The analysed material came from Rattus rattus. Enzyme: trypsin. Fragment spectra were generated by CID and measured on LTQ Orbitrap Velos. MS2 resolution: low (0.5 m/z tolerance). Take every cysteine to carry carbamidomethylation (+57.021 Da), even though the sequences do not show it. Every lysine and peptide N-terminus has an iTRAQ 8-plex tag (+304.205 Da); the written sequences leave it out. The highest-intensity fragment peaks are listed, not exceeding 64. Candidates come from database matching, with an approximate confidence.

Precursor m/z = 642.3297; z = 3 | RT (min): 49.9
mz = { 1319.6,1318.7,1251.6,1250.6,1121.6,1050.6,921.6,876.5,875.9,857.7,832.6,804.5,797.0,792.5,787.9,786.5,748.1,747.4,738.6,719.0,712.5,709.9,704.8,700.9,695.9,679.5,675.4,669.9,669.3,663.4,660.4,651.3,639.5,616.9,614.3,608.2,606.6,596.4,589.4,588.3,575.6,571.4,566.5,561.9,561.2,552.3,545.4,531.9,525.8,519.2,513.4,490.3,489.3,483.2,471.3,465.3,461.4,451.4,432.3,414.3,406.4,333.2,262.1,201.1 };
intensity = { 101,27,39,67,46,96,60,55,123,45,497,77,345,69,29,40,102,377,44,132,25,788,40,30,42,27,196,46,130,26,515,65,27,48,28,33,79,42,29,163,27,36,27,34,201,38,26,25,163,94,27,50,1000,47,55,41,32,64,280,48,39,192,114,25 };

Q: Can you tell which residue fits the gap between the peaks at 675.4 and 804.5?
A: A residue mass of 129.0, that of glutamate (E), matches the observed gap of 129.1.

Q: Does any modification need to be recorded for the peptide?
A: Negative.

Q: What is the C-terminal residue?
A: Arginine (R).

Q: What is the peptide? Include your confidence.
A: TLSGEEEAESVGVASR (99%)

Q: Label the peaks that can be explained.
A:
y2 262.1
y3 333.2
b1 406.4
y4-H2O 414.3
y4 432.3
y5-H2O 471.3
y5 489.3
y5 13C 490.3
b2 519.2
b7^2 525.8
b8^2 561.2
y6-NH3 571.4
y6 588.3
y6 13C 589.4
b3 606.6
y13^2 660.4
b4 663.4
b10^2 669.3
y7 675.4
b11-H2O^2 709.9
b11^2 719.0
b12^2 747.4
y8-H2O 786.5
b5 792.5
b13^2 797.0
y8 804.5
b14^2 832.6
b15^2 875.9
b6 921.6
b7 1050.6
b8 1121.6
b9 1250.6
b9 13C 1251.6
y13 1319.6

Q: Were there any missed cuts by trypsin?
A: It has none.

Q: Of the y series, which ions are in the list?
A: y2, y3, y4, y5, y6, y7, y8 and y13.

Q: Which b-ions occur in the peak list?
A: b1, b2, b3, b4, b5, b6, b7, b8, b9, b10, b11, b12, b13, b14 and b15.